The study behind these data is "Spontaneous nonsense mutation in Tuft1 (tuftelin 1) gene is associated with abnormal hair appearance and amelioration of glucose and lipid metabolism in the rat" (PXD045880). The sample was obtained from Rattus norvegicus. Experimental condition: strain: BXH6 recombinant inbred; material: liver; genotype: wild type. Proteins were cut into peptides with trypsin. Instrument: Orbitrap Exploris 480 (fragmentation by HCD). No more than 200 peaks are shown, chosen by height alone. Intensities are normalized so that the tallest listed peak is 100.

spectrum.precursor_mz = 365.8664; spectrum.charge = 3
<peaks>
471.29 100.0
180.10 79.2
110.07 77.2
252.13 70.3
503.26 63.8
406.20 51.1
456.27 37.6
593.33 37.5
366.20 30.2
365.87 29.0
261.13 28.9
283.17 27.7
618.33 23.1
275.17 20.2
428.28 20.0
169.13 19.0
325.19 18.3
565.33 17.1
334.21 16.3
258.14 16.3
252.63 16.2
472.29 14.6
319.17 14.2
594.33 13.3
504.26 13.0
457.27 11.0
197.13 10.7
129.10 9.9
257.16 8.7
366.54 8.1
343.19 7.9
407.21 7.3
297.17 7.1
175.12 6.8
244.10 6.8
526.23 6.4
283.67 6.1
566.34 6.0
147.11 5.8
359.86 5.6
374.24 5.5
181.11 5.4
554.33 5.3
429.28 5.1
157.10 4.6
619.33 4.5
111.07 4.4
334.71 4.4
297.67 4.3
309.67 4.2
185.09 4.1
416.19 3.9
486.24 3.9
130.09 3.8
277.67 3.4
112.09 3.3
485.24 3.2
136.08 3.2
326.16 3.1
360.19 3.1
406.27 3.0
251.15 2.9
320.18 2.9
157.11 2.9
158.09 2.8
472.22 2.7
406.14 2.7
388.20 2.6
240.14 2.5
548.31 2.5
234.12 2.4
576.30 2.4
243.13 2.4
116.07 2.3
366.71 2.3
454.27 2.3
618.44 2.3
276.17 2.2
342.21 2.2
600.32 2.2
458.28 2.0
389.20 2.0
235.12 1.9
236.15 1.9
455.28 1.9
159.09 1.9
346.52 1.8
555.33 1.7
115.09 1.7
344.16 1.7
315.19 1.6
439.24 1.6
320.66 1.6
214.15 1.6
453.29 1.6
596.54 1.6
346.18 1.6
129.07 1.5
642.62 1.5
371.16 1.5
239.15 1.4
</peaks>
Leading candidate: RWIHPSSGR, probability 0.99
Modified residues: none | Molecular formula: C48H74N18O12 | Calculated mass: 1094.5734 Da | Error: +3.7 ppm | Taxon: Rattus norvegicus | Measured neutral mass: 1094.577 Da | Residues whose order the peaks leave open: R1-W2, S7-G8
Assignments:
110.07	Imm-H
111.07	Imm-H M+1
112.09	Imm-R-17
157.10	internal PS-28
158.09	y1-17
159.09	Imm-W
175.12	y1
185.09	internal PS
235.12	internal HP
243.13	y5-18^2+
251.15	internal IH
252.13	y5^2+
252.63	y5^2+ M+1
297.17	b4^2+
297.67	b4^2+ M+1
315.19	a2
319.17	y3
320.18	y3 M+1
320.66	y6^2+
326.16	b2-17
343.19	b2
359.86	precursor-18^3+
360.19	precursor-18^3+ M+1
365.87	precursor^3+
388.20	y4-18
406.20	y4
407.21	y4 M+1
428.28	a3
429.28	a3 M+1
439.24	b3-17
456.27	b3
457.27	b3 M+1
458.28	b3 M+2
485.24	y5-18
503.26	y5
504.26	y5 M+1
565.33	a4
566.34	a4 M+1
576.30	b4-17
593.33	b4
594.33	b4 M+1